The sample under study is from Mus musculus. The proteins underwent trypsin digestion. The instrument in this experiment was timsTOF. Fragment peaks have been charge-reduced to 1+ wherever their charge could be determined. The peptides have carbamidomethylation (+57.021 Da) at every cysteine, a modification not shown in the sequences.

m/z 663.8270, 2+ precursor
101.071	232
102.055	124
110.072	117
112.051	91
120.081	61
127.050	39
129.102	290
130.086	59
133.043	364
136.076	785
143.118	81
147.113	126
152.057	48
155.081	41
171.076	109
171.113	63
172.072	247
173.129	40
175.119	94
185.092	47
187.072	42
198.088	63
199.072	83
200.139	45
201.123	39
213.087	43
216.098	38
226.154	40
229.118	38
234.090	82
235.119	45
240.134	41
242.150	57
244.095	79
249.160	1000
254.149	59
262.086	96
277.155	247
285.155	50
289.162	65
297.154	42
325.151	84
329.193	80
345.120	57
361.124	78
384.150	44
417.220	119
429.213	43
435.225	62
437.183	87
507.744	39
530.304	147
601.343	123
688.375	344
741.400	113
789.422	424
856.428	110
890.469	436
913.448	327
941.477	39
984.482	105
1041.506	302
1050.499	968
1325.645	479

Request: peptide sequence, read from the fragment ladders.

Given a precursor m/z of 663.8270 and a charge of 2+, the neutral mass equals 1325.639 Da.

y series, reading in from the C-terminus, initial value water plus a proton (19.018):
y1 175.119: +156.101 = R
y2 289.162: +114.043 = N
y3 417.220: +128.058 = Q
y4 530.304: +113.084 = L/I
y5 601.343: +71.039 = A
y6 688.375: +87.032 = S
y7 789.422: +101.047 = T
y8 890.469: +101.047 = T
y9 1050.499: +160.030 = C(+57.02)
Gap between the last y ion and the whole peptide (MH+): 276.15 = maybe L/I + Y; order not shown

Here is the b series, read from the N-terminus and starting from a proton (1.007):
b2 277.155: +276.148 = maybe L/I + Y; order not shown
b3 437.183: +160.028 = C(+57.02)

Putting the steps together: {276.148}CTTSALQNR. This is not a full sequence. Leu and Ile weigh the same, so both are written L.

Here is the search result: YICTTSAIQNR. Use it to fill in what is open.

276.148 Da is YI, whose residues add up to 276.147.
Its calculated mass is 1325.640 Da, and the precursor gives 1325.639.

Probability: 99%
Fragment assignments: 175.119 (y_1), 289.162 (y_2), 417.220 (y_3), 530.304 (y_4), 601.343 (y_5), 688.375 (y_6), 789.422 (y_7), 890.469 (y_8), 1050.499 (y_9), 277.155 (b_2), 437.183 (b_3), 249.160 (a_2), 234.090 (int. CT-CO), 242.150 (int. IQ), 262.086 (int. CT), 101.071 (immonium Q), 133.043 (immonium C(cam)), 136.076 (immonium Y)